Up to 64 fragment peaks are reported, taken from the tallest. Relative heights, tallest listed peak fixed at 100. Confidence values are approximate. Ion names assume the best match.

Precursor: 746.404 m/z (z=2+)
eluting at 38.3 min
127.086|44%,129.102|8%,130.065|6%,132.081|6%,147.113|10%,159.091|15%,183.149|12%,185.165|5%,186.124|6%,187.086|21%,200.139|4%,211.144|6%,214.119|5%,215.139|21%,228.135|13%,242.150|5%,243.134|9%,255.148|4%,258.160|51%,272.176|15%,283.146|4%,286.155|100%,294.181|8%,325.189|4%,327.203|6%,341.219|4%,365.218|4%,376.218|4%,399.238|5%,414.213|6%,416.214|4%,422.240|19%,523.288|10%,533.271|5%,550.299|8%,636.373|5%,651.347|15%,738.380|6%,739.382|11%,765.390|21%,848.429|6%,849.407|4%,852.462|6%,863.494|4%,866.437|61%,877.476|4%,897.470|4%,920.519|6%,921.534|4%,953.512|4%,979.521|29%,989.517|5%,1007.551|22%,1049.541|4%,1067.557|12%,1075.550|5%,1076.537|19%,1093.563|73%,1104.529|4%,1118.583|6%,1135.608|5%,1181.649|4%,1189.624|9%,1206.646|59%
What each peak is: 147.113 is y1 +K, 294.181 is y2 +F, 365.218 is y3 +A, 422.240 is y4 +G, 550.299 is y5 +Q, 651.347 is y6 +T, 765.390 is y7 +N, 866.437 is y8 +T, 979.521 is y9 +L, 1093.563 is y10 +N, 1206.646 is y11 +I, 286.155 is b2 +VW, 399.238 is b3 +I, 129.102 is y1-H2O, 533.271 is y5-NH3, 848.429 is y8-H2O, 849.407 is y8-NH3, 1075.550 is y10-H2O, 1076.537 is y10-NH3, 1189.624 is y11-NH3, 258.160 is a2, 200.139 is int. IN-CO, 215.139 is int. LT, 228.135 is int. IN, 341.219 is int. INL, 414.213 is int. WIN, 159.091 is immonium W
Leading candidate: VWINLTNTQGAFK
Probability correct: 0.99
Mods: none
Molecular formula: C69H106N18O19
Calculated monoisotopic mass: 1490.7882 Da
Matched intensity: 67%
Cleavages seen: 11 of 12
From protein: T9SS sorting signal type C domain-containing protein (Fjoh_0803, A5FLT3)
Taxon: Flavobacterium johnsoniae
Neutral mass: 1490.793 Da
Order not fixed by the main ion series: V1-W2

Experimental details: Sample from Flavobacterium johnsoniae UW101. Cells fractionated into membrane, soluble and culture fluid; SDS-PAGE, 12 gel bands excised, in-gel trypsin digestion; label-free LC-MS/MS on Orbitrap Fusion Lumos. The proteins were cleaved with trypsin. What were the spectra measured on? Orbitrap Fusion Lumos.